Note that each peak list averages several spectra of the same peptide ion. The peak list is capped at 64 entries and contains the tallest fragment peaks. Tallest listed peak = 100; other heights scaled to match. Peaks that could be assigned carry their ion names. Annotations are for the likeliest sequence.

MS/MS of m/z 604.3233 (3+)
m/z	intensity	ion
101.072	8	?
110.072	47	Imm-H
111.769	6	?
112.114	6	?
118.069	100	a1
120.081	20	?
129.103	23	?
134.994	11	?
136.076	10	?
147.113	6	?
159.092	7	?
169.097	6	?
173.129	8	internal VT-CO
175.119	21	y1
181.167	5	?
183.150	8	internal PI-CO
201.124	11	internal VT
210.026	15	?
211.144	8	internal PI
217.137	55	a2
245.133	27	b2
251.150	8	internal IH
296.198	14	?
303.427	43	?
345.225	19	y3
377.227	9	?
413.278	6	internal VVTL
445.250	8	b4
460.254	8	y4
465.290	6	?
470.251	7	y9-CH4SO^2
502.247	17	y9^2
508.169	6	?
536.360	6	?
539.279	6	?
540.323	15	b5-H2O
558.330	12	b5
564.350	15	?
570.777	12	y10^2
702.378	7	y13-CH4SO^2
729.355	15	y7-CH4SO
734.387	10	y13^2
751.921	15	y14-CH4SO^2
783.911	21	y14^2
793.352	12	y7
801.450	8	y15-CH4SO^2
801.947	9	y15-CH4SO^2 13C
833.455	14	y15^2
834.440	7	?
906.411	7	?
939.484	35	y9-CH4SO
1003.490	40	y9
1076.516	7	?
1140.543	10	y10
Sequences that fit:
#1 [+14.0157]-MVVTLIHPIAM[+15.9949]DDGLR	almost certain, 99%
Molecular formula: C79H135N21O23S2
Calculated monoisotopic mass: 1809.9481 Da
Residues the ladder does not order: P8-I9, A10-D12, G14-L15

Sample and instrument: organism=Escherichia coli. How were the ions fragmented? By HCD.